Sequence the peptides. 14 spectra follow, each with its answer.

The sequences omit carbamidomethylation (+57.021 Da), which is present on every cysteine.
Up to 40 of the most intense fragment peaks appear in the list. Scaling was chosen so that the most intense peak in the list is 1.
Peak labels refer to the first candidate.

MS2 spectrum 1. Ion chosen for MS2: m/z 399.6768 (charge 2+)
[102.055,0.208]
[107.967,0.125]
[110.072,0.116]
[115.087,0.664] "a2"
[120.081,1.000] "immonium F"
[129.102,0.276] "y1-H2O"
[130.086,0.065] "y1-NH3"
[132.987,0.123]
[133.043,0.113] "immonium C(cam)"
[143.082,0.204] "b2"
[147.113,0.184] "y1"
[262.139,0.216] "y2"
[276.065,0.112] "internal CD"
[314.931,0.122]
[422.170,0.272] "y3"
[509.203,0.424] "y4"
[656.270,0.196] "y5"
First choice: AAFSCDK
Match probability: 0.99
Also possible: none

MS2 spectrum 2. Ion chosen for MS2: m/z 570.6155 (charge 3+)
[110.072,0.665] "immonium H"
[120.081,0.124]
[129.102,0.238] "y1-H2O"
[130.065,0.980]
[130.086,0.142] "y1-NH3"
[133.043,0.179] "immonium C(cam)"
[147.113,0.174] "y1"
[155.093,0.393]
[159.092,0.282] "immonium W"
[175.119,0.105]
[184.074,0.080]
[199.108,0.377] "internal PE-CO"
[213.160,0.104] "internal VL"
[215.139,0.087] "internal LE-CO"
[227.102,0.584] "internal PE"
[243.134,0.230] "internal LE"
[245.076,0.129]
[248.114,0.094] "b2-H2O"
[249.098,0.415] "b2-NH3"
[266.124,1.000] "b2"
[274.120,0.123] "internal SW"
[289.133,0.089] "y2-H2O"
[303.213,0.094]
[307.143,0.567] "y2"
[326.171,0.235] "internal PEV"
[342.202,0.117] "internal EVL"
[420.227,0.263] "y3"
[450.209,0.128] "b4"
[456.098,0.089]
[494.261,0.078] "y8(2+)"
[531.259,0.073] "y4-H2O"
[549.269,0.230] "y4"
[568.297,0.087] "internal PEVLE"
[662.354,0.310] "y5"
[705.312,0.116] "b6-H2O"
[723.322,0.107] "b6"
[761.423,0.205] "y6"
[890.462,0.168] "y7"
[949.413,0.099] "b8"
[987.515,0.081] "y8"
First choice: HQPSWSPEVLELCK
Match probability: 0.99
Also possible: none

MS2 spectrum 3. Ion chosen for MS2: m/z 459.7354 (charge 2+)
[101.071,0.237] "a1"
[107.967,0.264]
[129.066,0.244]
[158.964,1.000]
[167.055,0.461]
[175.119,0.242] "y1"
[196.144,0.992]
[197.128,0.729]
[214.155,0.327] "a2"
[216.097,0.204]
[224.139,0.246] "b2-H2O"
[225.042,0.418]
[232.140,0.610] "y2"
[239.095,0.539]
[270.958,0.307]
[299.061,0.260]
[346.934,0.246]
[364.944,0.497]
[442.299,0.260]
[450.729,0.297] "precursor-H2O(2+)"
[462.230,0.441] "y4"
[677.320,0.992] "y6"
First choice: QLSQTEGR
Match probability: 0.98
Also possible: none

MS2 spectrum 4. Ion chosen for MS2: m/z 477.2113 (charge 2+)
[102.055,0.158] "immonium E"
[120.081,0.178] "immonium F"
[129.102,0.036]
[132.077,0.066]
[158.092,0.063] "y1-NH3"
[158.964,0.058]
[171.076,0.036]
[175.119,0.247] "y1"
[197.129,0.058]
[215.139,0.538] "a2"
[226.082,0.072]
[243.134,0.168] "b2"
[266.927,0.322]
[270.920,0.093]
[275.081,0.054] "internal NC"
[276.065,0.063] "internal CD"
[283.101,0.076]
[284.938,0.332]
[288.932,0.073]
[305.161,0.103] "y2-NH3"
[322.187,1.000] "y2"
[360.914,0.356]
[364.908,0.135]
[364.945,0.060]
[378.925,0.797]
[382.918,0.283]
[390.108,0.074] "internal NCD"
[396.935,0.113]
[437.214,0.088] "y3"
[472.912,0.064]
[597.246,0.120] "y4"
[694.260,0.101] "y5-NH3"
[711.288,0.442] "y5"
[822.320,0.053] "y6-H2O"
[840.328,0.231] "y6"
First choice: LENCDFR
Match probability: 0.99
Also possible: none

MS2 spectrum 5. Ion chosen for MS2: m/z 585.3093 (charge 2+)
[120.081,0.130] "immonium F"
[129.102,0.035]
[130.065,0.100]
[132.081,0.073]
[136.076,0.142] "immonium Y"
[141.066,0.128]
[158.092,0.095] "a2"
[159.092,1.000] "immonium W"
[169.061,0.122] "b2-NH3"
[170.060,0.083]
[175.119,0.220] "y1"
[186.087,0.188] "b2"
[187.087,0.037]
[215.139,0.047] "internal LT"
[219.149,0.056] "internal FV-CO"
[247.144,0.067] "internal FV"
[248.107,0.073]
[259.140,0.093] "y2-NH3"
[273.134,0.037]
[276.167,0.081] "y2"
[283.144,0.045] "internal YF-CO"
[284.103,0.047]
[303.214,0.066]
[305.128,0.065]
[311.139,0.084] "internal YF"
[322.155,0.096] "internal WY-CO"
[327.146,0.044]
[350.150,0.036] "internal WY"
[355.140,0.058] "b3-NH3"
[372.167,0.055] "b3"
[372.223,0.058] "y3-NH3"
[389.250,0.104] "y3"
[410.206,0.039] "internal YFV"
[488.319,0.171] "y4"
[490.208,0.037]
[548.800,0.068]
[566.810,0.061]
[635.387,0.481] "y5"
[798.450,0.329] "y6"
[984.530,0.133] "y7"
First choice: ANWYFVLTR
Match probability: 0.99
Also possible: none

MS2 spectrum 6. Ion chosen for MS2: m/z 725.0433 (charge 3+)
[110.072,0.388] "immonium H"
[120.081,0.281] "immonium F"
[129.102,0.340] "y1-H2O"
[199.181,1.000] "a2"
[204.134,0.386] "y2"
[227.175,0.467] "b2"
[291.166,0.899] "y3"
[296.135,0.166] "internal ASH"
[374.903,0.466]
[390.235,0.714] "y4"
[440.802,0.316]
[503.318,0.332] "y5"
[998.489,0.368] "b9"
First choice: LLEASHAFEVSDSGNLIVSGK
Match probability: 0.90
Also possible: none

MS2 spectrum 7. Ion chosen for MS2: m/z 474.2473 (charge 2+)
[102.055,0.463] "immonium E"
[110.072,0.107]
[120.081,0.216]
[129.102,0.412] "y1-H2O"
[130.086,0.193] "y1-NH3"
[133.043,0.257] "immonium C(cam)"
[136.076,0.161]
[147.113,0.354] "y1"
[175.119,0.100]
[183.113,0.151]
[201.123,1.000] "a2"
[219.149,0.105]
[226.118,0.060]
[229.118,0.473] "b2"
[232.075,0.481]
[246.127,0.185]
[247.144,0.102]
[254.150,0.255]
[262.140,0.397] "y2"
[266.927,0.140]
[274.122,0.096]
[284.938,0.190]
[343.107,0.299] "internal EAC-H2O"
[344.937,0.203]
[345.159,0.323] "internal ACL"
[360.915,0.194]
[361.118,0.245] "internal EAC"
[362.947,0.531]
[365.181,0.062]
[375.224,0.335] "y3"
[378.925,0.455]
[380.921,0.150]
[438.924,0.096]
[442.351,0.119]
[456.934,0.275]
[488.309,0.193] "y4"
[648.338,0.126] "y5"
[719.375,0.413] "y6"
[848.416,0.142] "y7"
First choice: VEACLLDK
Match probability: 0.99
Also possible: none

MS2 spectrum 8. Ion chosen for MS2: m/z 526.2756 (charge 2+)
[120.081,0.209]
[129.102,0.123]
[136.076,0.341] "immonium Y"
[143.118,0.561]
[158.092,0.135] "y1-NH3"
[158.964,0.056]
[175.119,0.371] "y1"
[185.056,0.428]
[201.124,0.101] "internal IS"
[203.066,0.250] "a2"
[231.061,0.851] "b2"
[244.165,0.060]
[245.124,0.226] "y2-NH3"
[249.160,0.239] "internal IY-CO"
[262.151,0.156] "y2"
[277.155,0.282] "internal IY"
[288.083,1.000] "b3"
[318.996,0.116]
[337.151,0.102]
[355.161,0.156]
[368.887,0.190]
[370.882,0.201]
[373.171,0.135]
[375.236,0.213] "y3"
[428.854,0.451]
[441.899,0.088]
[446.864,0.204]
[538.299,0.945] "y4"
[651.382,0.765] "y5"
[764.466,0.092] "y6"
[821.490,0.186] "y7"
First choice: DDGLIYISR
Match probability: 0.98
Also possible: none

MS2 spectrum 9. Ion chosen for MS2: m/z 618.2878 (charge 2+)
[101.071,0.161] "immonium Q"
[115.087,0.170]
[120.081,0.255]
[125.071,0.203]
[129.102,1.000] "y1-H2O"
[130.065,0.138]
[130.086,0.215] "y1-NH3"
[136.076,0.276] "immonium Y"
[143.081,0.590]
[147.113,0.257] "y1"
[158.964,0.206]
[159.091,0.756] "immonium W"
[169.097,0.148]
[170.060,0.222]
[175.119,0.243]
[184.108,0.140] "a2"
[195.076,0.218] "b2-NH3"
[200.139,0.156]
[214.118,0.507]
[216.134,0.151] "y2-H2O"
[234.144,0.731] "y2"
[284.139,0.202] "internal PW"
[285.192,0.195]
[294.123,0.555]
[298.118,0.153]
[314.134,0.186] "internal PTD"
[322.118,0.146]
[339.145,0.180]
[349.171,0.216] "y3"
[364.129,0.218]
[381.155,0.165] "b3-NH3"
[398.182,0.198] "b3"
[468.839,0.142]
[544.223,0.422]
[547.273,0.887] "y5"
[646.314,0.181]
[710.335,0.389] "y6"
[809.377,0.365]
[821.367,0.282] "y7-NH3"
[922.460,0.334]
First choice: NPWQYPTDSK
Match probability: 0.99
Also possible: none

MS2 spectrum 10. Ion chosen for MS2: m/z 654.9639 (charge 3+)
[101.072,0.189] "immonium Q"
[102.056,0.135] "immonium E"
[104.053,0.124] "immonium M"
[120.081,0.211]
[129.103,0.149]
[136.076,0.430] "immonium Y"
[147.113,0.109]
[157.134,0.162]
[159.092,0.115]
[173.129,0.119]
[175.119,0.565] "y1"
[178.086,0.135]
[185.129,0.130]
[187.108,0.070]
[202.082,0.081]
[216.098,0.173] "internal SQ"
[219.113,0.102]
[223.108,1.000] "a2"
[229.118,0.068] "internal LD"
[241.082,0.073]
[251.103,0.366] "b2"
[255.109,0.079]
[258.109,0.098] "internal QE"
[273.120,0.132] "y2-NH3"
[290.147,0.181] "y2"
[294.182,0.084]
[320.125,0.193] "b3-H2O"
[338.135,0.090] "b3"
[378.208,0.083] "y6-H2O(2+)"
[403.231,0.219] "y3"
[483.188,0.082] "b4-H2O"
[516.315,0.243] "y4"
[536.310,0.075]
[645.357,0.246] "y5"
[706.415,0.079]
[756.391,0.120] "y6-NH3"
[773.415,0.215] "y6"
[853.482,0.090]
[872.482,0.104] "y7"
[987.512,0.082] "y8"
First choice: SYSYMSQEDVQELLDR
Match probability: 0.99
Also possible: none

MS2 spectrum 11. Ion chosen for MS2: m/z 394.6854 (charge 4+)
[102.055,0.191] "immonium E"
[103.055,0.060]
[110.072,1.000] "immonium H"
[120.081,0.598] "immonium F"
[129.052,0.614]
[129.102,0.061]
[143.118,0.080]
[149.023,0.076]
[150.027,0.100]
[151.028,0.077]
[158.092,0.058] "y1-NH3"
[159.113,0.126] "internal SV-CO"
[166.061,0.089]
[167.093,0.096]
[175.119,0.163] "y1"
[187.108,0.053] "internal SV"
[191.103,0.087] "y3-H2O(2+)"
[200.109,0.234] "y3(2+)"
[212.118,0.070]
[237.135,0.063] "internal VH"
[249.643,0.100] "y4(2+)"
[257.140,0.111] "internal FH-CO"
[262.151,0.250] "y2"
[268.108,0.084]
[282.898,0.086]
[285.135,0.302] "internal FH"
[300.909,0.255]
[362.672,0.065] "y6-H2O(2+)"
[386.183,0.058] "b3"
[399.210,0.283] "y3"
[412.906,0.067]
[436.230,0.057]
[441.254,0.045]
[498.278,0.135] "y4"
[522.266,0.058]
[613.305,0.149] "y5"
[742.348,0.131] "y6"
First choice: TFHFDSVEDVHSR
Match probability: 0.99
Also possible: none

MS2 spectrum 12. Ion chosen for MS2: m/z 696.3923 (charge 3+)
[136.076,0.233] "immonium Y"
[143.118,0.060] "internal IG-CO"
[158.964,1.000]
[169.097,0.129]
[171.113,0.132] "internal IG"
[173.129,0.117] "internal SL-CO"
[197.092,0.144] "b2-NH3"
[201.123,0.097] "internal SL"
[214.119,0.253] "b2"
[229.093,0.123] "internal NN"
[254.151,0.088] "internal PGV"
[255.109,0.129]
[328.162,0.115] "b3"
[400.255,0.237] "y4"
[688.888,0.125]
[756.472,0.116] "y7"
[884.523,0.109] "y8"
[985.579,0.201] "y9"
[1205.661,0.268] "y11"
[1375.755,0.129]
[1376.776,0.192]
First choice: VNNASLIGLGYTQSLRPGVK
Match probability: 0.90
Also possible: none

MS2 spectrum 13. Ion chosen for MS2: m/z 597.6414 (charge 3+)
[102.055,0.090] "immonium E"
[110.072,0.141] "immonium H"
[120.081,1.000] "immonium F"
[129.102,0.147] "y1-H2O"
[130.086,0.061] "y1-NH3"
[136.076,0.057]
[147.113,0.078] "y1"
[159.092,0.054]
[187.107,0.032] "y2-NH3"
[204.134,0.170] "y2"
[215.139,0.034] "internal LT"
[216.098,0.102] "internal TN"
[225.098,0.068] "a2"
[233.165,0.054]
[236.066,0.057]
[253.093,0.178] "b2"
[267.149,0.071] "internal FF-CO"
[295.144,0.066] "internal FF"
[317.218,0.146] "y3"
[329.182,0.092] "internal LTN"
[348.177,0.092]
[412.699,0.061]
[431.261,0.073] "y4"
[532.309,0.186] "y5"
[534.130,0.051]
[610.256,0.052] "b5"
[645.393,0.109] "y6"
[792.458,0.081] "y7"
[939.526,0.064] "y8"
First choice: DHKDNLEFFLTNLGK
Match probability: 0.99
Also possible: none

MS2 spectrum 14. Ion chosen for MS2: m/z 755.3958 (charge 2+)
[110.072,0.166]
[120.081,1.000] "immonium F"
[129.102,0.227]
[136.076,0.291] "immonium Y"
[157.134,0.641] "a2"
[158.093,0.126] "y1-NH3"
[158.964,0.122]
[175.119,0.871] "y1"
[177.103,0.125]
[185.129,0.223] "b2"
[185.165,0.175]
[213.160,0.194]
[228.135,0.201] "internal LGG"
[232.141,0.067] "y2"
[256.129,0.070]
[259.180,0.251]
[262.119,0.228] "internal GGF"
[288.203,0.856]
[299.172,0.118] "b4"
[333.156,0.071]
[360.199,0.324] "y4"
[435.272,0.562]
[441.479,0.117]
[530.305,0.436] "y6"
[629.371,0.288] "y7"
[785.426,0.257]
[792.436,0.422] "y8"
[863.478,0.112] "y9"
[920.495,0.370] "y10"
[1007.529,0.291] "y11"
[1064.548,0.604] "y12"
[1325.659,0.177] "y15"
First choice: ALGGFGSGAYVGLGAGR
Match probability: 0.99
Also possible: none

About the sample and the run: The sample is from Rattus norvegicus. The sample was digested using trypsin.